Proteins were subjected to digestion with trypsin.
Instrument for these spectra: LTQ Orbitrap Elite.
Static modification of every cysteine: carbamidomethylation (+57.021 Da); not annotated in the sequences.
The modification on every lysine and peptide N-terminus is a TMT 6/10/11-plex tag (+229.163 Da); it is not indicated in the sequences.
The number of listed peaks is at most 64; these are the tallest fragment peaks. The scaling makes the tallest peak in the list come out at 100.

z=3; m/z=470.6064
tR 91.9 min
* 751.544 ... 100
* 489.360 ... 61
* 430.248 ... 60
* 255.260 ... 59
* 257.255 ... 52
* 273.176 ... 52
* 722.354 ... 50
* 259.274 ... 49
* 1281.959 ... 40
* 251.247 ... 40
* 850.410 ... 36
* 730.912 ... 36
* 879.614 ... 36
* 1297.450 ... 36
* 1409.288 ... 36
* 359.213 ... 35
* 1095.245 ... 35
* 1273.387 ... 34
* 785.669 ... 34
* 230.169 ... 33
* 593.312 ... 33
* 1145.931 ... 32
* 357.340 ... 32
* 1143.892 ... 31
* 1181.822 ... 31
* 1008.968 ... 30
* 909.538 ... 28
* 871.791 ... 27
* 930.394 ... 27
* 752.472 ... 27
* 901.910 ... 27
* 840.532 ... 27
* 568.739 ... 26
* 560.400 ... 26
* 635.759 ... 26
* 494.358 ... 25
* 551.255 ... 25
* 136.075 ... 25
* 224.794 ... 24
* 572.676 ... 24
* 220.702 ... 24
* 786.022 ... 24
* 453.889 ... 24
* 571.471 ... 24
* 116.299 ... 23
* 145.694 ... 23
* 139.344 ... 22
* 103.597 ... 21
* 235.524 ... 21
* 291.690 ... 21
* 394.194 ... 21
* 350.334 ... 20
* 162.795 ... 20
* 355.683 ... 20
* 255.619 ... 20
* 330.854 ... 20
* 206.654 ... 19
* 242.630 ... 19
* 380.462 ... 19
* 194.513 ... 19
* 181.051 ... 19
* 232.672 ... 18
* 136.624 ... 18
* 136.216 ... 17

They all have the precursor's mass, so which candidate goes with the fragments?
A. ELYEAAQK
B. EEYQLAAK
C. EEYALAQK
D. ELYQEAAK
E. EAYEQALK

Chosen: E (EAYEQALK). Matching b and y ions: 1 for A, 1 for B, 2 for C, 1 for D and 7 for E.

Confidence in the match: secure, 99%
Peaks accounted for: y2 = 489.360 | y3 = 560.400 | b1 = 359.213 | b2 = 430.248 | b3 = 593.312 | b4 = 722.354 | b5 = 850.410 | immonium Y = 136.075 | intact tag = 230.169